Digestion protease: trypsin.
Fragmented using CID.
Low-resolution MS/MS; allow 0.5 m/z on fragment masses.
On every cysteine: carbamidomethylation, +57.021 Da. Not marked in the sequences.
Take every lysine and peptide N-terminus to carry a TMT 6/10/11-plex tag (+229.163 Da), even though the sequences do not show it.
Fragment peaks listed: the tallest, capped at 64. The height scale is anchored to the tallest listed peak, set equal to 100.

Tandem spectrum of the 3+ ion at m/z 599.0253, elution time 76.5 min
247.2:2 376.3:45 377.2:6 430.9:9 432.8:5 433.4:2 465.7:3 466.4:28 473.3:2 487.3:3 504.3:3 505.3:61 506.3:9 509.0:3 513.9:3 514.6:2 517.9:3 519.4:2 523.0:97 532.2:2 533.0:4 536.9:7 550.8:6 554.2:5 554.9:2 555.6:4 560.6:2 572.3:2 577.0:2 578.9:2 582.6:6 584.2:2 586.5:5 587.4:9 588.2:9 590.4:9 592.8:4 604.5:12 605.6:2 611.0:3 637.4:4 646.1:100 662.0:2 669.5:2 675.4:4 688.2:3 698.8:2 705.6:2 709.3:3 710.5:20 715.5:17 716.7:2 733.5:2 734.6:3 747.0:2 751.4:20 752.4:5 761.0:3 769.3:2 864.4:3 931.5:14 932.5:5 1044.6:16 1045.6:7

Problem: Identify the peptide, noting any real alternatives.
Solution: LAAFGNGALFVEK
Posterior probability: 99%

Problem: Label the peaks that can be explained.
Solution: 376.3 (y1); 377.2 (y1 isotope); 430.9 (b7++); 466.4 (b8++); 487.3 (y2-H2O); 505.3 (y2); 506.3 (y2 isotope); 523.0 (b9++); 586.5 (y3-H2O); 587.4 (y3-NH3 or b10-H2O++); 604.5 (y3); 605.6 (y3 isotope); 646.1 (b11++); 710.5 (b12++); 733.5 (y4-H2O); 751.4 (y4); 752.4 (y4 isotope); 931.5 (b8); 932.5 (b8 isotope); 1044.6 (b9); 1045.6 (b9 isotope)

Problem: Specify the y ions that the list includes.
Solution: y1, y2, y3 and y4.